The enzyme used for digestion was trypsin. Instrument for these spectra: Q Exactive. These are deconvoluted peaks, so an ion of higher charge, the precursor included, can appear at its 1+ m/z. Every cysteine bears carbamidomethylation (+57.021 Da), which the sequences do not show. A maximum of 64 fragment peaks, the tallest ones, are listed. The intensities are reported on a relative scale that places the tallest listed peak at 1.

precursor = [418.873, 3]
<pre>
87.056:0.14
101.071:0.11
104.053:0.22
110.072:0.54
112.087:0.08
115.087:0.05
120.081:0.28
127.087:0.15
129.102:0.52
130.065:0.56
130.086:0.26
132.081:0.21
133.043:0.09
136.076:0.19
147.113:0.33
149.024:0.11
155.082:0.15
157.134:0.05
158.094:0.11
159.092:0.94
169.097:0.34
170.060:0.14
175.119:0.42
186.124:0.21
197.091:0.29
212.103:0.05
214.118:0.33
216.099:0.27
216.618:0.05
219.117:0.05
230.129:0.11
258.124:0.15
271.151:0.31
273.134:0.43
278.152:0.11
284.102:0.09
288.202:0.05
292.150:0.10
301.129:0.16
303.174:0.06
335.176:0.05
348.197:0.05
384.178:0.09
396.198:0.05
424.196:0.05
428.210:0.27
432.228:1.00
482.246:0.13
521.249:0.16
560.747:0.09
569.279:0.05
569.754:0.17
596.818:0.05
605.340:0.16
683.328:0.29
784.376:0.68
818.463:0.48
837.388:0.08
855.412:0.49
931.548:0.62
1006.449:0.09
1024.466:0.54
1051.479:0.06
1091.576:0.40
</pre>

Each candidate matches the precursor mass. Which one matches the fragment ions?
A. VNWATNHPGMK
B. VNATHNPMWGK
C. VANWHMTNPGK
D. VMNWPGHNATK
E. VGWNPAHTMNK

Choice A, VNWATNHPGMK. Ion matches (b and y): 11 for A, 4 for B, 3 for C, 1 for D and 1 for E.

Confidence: 0.99
Explained peaks: 147.113 (y1) | 278.152 (y2) | 335.176 (y3) | 432.228 (y4) | 216.618 (y4++) | 683.328 (y6) | 784.376 (y7) | 855.412 (y8) | 428.210 (y8++) | 521.249 (y9++) | 214.118 (b2) | 129.102 (y1-H2O) | 130.086 (y1-NH3) | 384.178 (y7-NH3++) | 1024.466 (y9-NH3) | 569.754 (y10-NH3++) | 197.091 (b2-NH3) | 186.124 (a2) | 127.087 (internal-PG-CO) | 155.082 (internal-PG) | 216.099 (internal-TN) | 230.129 (internal-WA-CO) | 258.124 (internal-WA) | 273.134 (internal-NW-CO) | 301.129 (internal-NW) | 424.196 (internal-ATNH) | 87.056 (imm N) | 104.053 (imm M) | 110.072 (imm H) | 159.092 (imm W)